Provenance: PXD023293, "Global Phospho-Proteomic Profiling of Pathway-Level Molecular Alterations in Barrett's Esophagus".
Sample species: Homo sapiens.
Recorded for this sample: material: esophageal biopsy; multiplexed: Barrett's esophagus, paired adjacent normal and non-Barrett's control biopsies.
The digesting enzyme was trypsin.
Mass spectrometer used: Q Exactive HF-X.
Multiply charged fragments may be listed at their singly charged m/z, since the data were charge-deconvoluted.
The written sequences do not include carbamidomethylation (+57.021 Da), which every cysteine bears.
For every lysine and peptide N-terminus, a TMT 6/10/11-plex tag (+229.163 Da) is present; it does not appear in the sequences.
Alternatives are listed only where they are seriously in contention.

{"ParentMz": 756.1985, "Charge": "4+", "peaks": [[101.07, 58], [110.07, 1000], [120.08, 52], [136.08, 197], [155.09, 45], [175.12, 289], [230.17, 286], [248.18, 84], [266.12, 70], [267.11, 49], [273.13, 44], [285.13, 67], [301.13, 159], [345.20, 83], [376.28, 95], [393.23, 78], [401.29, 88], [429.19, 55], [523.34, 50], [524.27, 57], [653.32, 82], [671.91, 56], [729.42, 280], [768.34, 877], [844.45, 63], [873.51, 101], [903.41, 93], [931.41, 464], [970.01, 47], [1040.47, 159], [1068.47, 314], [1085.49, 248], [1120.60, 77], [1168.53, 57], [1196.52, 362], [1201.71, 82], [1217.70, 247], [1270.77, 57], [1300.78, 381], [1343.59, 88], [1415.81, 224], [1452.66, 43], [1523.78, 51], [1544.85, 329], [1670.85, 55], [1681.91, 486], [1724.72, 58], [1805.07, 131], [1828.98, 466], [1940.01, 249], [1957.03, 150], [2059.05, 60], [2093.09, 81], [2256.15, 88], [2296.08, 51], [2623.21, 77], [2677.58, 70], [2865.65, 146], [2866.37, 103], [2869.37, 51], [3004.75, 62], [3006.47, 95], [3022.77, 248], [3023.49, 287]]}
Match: DPFRKDPNKLVLCEVFK (90%)
Formula: C128[13C]16H233N29[15N]4O34S
Calculated monoisotopic mass: 3020.7657 Da
Intensity explained: 9%
Bond coverage: 4 of 16
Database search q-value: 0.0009
Protein match: Glutamine synthetase (GLUL, P15104)
Protein positions: 87-103
Observed mass: 3020.765 Da
Order not shown by the fragments: P2-D6, P7-V15
Annotated peaks: [(230.17, "whole tag"), (1217.70, "b6"), (1805.07, "y11"), (376.28, "y1"), (345.20, "b1"), (2677.58, "y16"), (120.08, "immonium F"), (523.34, "y2")]